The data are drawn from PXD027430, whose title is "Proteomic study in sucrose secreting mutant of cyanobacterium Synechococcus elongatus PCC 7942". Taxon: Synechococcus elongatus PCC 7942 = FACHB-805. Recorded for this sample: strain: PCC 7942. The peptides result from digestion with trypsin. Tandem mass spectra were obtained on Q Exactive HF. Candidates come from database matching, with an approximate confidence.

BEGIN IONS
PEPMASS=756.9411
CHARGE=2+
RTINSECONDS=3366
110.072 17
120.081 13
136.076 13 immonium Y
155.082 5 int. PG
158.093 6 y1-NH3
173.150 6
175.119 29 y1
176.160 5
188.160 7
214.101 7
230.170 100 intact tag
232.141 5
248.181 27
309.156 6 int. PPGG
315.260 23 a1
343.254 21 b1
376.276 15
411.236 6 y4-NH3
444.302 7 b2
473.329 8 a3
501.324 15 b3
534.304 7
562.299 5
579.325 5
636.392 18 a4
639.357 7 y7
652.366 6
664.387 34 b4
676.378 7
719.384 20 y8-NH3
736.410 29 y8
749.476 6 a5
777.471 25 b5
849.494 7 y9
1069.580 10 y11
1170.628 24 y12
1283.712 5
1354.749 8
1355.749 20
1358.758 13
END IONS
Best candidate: (tmt)-ITGYLPPGGPGVR, confident, 99%
Mods: a TMT 6/10/11-plex tag on the N-terminus; Formula: C67[13C]4H114N17[15N]O18; Calculated monoisotopic mass: 1511.8663 Da; Error: +0.9 ppm; Explained intensity: 70%; Observed mass: 1511.868 Da